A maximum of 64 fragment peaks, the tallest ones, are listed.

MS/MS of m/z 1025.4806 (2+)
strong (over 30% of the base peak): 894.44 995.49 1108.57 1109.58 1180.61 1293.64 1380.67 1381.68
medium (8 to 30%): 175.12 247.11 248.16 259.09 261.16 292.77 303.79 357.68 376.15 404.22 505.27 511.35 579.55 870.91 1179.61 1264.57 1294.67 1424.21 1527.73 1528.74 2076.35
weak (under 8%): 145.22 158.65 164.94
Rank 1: YTEEFSNALTNFQTTQR - almost certain, 99%
Calculated mass: 2048.9439 Da
Mass error: +1.3 ppm
Bond coverage: 10 of 16
Protein match: STX7 (MEDL_2461, A0A8S3PSF1)
Species: Mytilus edulis
Neutral mass: 2048.947 Da
Order not fixed by the main ion series: Y1-E4, N11-Q13, T15-Q16
Annotated peaks:
y1	175.12
b2-H2O	247.11
internal EE	259.09
b3-H2O	376.15
y3	404.22
y4	505.27
y7	894.44
y8	995.49
y9	1108.57
y9 13C	1109.58
y10	1179.61
y11	1293.64
y12	1380.67
y13	1527.73
y13 13C	1528.74

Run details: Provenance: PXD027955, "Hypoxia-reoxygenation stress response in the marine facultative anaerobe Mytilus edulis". Species of origin: Mytilus edulis. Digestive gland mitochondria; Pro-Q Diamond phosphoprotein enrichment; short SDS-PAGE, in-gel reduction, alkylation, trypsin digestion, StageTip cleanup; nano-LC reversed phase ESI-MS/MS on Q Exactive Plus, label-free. Sample conditions: material: digestive gland mitochondria; extract: phosphoprotein enrichment; treatment: normoxic control. The proteins underwent trypsin digestion.